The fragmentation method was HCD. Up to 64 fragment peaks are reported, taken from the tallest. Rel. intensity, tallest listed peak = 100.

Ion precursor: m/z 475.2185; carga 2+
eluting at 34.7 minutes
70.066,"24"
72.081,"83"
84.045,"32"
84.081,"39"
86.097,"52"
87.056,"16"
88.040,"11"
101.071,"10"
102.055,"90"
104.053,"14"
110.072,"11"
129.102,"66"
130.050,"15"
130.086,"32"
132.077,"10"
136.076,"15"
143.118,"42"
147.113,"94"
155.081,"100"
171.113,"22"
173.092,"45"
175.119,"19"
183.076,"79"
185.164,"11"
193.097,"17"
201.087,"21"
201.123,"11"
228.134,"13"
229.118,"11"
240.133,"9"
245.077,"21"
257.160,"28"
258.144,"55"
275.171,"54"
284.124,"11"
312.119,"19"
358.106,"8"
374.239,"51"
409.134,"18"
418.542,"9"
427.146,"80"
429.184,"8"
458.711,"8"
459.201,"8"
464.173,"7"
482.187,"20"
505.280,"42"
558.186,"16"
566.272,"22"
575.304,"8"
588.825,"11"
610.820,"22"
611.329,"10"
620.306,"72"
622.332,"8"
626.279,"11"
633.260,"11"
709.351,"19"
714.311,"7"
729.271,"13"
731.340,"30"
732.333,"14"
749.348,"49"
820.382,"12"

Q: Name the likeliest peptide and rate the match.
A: EAEDMVQK, probability 0.99

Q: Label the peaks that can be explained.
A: 147.113 [y1] | 275.171 [y2] | 374.239 [y3] | 505.280 [y4] | 620.306 [y5] | 749.348 [y6] | 820.382 [y7] | 201.087 [b2] | 129.102 [y1-H2O] | 130.086 [y1-NH3] | 257.160 [y2-H2O] | 258.144 [y2-NH3] | 731.340 [y6-H2O] | 183.076 [b2-H2O] | 312.119 [b3-H2O] | 427.146 [b4-H2O] | 558.186 [b5-H2O] | 102.055 [a1] | 173.092 [a2] | 228.134 [internal-VQ] | 245.077 [internal-ED] | 72.081 [V immonium] | 84.045 [E-H2O immonium] | 84.081 [K-NH3 immonium] | 88.040 [D immonium] | 101.071 [Q immonium] | 104.053 [M immonium]

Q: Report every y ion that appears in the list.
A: y1, y2, y3, y4, y5, y6 and y7.

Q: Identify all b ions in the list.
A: b2.